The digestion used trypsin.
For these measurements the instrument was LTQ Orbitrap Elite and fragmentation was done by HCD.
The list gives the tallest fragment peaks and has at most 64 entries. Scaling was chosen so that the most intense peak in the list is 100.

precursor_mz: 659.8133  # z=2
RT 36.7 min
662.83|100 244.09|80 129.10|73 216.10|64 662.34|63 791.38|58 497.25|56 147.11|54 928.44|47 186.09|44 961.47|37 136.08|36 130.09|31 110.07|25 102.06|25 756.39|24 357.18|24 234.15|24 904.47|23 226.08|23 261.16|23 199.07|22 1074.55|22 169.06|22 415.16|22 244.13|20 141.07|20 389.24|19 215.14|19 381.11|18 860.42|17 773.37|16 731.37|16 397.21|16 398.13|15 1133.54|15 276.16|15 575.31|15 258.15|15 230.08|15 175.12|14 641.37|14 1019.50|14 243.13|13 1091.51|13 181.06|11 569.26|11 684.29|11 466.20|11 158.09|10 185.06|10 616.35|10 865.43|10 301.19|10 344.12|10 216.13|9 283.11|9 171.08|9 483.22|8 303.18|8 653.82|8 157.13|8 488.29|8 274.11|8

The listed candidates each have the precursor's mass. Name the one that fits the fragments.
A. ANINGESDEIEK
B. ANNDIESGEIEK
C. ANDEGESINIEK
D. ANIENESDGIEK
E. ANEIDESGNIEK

Candidate B: ANNDIESGEIEK. Matched fragment ions of the b and y series: 5 for A, 11 for B, 5 for C, 5 for D and 5 for E.

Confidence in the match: firm
What each peak is:
| m/z | ion |
|---|---|
| 102.06 | immonium E |
| 129.10 | y1-H2O |
| 130.09 | y1-NH3 |
| 147.11 | y1 |
| 158.09 | a2 |
| 169.06 | b2-NH3 |
| 186.09 | b2 |
| 258.15 | y2-H2O |
| 274.11 | ESG internal |
| 276.16 | y2 |
| 283.11 | b3-NH3 |
| 344.12 | NND internal |
| 389.24 | y3 |
| 398.13 | b4-NH3 |
| 415.16 | b4 |
| 575.31 | y5 |
| 662.34 | y6 |
| 773.37 | y7-H2O |
| 791.38 | y7 |
| 904.47 | y8 |
| 1019.50 | y9 |
| 1133.54 | y10 |
Probable co-eluting peptide: NELTEDQNLNK [z=2] - b2 244.09, y2 261.16, b3 357.18, y4 488.29, y5 616.35, y6 731.37, y7 860.42, y8 961.47, y9 1074.55